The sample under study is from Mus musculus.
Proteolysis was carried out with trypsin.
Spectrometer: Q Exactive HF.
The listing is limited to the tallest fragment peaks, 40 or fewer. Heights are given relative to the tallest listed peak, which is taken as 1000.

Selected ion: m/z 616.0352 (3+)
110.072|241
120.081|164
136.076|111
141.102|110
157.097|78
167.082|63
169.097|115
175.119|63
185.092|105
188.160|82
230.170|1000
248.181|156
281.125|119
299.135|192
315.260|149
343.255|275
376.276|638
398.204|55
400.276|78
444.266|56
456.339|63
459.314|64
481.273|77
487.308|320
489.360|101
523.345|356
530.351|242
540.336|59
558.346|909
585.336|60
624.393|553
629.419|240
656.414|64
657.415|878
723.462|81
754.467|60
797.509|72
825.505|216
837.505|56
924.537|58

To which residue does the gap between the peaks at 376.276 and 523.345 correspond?
The gap equals 147.069 and corresponds to phenylalanine (F), which has a residue mass of 147.068.

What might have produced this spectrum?
[+229.1629]-LGSAVPAPSNVTFK[+229.1629]
Match probability: 0.99

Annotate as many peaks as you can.
120.081 imm. F, 141.102 PA-CO internal, 157.097 PS-CO internal, 167.082 PS-H2O internal, 169.097 PA internal, 185.092 PS internal, 230.170 intact tag, 281.125 PSN-H2O internal, 299.135 PSN internal, 315.260 a1, 343.255 b1, 376.276 y1, 398.204 PSNV internal, 400.276 b2, 459.314 a3, 487.308 b3, 523.345 y2, 530.351 a4, 540.336 b4-H2O, 558.346 b4, 624.393 y3, 629.419 a5, 657.415 b5, 723.462 y4, 754.467 b6, 797.509 a7, 825.505 b7, 837.505 y5, 924.537 y6

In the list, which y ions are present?
y1, y2, y3, y4, y5 and y6.

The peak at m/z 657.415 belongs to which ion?
That peak, m/z 657.415, is b5: the first 5 residues (LGSAV), charge 1+.

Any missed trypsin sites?
None were missed.

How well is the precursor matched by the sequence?
We calculate m/z 616.0328, so the error is +3.9 ppm.